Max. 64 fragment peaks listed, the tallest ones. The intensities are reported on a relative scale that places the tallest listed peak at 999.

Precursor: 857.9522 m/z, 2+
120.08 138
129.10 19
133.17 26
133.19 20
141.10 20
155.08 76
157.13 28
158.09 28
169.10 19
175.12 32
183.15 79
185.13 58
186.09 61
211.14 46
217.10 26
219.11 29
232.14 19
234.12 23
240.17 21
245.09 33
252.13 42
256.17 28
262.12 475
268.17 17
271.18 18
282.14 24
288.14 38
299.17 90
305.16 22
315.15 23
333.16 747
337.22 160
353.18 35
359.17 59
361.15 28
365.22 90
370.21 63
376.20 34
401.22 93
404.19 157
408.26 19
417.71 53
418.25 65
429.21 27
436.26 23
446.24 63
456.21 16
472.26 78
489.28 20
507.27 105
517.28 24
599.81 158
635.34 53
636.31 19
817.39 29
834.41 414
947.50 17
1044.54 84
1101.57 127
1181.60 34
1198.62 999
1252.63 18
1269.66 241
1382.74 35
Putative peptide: FNAIAPGPIPTEGAFGR
Confidence: confident, 99%
Lower-ranked matches: none
Mods: none; Precursor mass error: +3.5 ppm; From protein: Uncharacterized oxidoreductase F53C11.3 (decr-1.1, Q93761); Taxon: Caenorhabditis elegans; Measured neutral mass: 1713.890 Da
Annotated peaks: 120.08 -> immonium F, 141.10 -> internal AP-CO, 155.08 -> internal PG, 157.13 -> internal AI-CO, 158.09 -> y1-NH3, 169.10 -> internal AP, 175.12 -> y1, 183.15 -> internal PI-CO, 185.13 -> internal AI, 186.09 -> internal NA, 211.14 -> internal PI, 219.11 -> internal AF, 232.14 -> y2, 234.12 -> a2, 245.09 -> b2-NH3, 252.13 -> internal PGP, 256.17 -> internal AIA, 262.12 -> b2, 268.17 -> internal GPI, 299.17 -> internal NAI, 305.16 -> a3, 315.15 -> b3-H2O, 333.16 -> b3, 365.22 -> internal PGPI, 370.21 -> internal NAIA, 417.71 -> y8^2+, 429.21 -> b4-NH3, 446.24 -> b4, 456.21 -> internal PTEGA, 489.28 -> a5, 507.27 -> y5, 517.28 -> b5, 599.81 -> y12^2+, 635.34 -> y13^2+, 636.31 -> y6, 817.39 -> y8-NH3, 834.41 -> y8, 947.50 -> y9, 1044.54 -> y10, 1101.57 -> y11, 1181.60 -> y12-NH3, 1198.62 -> y12, 1252.63 -> y13-NH3, 1269.66 -> y13, 1382.74 -> y14

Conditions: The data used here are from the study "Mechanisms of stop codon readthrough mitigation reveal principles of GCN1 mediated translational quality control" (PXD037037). Species listed for the study: Caenorhabditis elegans and Homo sapiens. Protein digestion was performed with trypsin. Spectra were acquired by HCD fragmentation; the instrument was Q Exactive HF.